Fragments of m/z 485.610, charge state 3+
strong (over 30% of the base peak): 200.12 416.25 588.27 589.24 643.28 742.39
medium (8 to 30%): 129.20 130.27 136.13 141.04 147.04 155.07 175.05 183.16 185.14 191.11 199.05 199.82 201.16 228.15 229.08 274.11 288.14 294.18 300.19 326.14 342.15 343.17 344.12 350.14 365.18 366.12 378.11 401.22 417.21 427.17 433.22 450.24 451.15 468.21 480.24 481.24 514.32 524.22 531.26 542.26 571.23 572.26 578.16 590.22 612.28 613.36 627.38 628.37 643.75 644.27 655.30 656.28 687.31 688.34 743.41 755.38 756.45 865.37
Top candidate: AKNPMILVGN(deam)GALR, 95%
Monoisotopic mass: 1453.8075 Da
Matched intensity: 33%
Cleavages seen: 9 of 13
Protein match: Acetolactate synthase, large subunit (Tery_1928, Q113Z1)
Location: 196-209
Species: Trichodesmium erythraeum
Measured neutral mass: 1453.808 Da
Interpreted peaks: 175.05 y1; 200.12 b2; 288.14 y2; 342.15 y3-NH3; 401.22 y8^2+; 416.25 y4; 524.22 b5-H2O; 531.26 y5; 542.26 b5; 571.23 y6-NH3 or y11^2+; 588.27 y6; 628.37 y12^2+; 655.30 b6; 687.31 y7

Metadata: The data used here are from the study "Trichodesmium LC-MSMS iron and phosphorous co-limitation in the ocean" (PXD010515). This one is from Trichodesmium erythraeum IMS101. Recorded for this sample: strain: IMS101. The digesting enzyme was trypsin. Data acquired on Orbitrap Fusion. The fragment scans are low resolution (about ±0.5 m/z).